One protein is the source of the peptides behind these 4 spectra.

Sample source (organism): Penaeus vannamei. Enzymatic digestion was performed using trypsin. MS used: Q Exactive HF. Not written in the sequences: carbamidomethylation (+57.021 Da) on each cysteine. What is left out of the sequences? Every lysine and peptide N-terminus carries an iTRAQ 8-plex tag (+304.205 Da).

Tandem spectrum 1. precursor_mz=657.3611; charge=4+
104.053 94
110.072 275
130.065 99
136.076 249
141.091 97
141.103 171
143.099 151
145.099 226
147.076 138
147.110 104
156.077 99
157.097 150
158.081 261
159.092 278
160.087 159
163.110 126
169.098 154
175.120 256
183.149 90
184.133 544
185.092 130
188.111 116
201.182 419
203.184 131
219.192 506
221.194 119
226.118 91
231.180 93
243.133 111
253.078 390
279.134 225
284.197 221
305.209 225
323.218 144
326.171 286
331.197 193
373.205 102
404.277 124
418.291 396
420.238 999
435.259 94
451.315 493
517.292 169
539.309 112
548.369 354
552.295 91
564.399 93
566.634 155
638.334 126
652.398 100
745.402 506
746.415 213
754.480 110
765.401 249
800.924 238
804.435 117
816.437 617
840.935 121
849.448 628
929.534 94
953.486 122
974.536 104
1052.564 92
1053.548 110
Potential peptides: {"DPLDALPAGNFNLDDFKR": "99%"}
Peak assignments:
175.120 y1
226.118 PAG internal
326.171 PLD internal
420.238 b1
435.259 y4^2
517.292 b2
566.634 y12^3
745.402 b4
754.480 y3
765.401 y10^2
800.924 y11^2
816.437 b5
840.935 y12-17^2
849.448 y12^2
929.534 b6

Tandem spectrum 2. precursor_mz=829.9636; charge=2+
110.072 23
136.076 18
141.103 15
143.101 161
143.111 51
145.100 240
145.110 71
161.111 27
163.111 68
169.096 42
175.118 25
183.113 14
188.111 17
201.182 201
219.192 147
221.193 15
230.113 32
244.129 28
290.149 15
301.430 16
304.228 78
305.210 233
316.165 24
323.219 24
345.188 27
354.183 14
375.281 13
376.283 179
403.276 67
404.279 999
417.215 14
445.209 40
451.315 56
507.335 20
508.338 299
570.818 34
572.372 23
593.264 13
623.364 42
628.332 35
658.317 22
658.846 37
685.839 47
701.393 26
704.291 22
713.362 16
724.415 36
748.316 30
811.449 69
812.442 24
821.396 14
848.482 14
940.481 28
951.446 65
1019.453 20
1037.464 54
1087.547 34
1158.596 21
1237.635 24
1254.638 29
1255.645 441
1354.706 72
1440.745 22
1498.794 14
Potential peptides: {"VPAFESTDGK": "99%"}
Peak assignments:
141.103 PA-28 internal
169.096 PA internal
305.210 cleaved tag
316.165 PAF internal
376.283 a1
404.279 b1
445.209 PAFE internal
451.315 y1
508.338 y2
572.372 b3
623.364 y3
628.332 y9^2
724.415 y4
811.449 y5
848.482 b5
940.481 y6
1087.547 y7
1158.596 y8
1237.635 y9-18
1255.645 y9

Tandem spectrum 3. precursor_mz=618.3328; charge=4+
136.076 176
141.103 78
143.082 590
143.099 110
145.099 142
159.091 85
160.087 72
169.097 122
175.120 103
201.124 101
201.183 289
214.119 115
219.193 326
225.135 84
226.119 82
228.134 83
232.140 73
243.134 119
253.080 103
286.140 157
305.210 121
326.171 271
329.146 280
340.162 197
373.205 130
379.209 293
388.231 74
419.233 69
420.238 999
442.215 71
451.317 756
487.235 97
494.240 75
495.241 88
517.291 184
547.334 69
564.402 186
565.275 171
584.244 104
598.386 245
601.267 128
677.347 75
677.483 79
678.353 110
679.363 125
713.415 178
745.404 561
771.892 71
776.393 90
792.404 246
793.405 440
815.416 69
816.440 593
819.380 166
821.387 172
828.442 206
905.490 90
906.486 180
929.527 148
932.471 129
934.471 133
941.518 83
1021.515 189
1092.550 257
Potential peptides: {"DPLDALPAGNFNLDDFK": "99%"}
Peak assignments:
226.119 PAG internal
305.210 cleaved tag
326.171 PLD internal
340.162 PAGN internal
420.238 b1
451.317 y1
517.291 b2
598.386 y2
678.353 y9-18^2
713.415 y3
745.404 b4
816.440 b5
828.442 y4
929.527 b6
941.518 y5

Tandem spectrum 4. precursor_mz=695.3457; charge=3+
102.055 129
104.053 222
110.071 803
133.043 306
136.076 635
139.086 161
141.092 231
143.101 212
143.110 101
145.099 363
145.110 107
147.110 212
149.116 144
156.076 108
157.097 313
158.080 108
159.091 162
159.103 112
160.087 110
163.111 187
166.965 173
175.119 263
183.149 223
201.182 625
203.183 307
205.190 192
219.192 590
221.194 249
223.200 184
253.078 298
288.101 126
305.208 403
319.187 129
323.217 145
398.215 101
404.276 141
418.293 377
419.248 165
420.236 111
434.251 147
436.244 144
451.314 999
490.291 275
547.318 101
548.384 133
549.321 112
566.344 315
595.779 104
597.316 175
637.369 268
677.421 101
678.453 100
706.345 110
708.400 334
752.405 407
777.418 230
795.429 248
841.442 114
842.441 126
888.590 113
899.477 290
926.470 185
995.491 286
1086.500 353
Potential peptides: {"NAFASMCVFGEDK": "99%"}
Peak assignments:
102.055 imm. E
104.053 imm. M
133.043 imm. C(cam)
419.248 b1
451.314 y1
490.291 b2
549.321 y2-17
566.344 y2
637.369 b3
708.400 b4
752.405 y4
777.418 b5-18
795.429 b5
899.477 y5
926.470 b6
1086.500 b7

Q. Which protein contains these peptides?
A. Elongation factor 1-gamma (C7M84_022687, A0A3R7NDA8).

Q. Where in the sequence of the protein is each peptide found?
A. VPAFESTDGK (54-63), DPLDALPAGNFNLDDFK (266-282), DPLDALPAGNFNLDDFKR (266-283), NAFASMCVFGEDK (342-354).

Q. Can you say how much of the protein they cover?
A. Of 423 residues, they cover 41 (10%).